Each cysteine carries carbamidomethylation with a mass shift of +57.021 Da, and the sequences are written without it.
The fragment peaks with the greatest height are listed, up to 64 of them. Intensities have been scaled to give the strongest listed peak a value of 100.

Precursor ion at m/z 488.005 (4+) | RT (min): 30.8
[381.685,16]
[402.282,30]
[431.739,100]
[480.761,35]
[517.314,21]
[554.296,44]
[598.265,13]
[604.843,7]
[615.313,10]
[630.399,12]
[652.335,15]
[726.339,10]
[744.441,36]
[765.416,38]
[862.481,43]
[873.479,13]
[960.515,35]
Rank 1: QKWGDQVFSENLDVRK
Certainty: 90%
PTMs: none; Formula: C86H133N25O27; Calculated monoisotopic mass: 1947.9803 Da; Intensity explained: 50%; Bonds covered: 7 of 15
Fragment assignments: 402.282 y3+ | 517.314 y4+ | 630.399 y5+ | 744.441 y6+ | 873.479 y7+ | 960.515 y8+ | 480.761 y8++ | 554.296 y9++ | 598.265 b5-NH3+

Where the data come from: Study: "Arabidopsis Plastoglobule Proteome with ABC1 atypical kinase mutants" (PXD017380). Organism(s): Arabidopsis thaliana. Sample conditions: strain: Col-0; time: 2.5 weeks growth; medium: soil, 16 hour photoperiod. Protein cleavage by trypsin. The mass spectrometer used for acquisition was Q Exactive.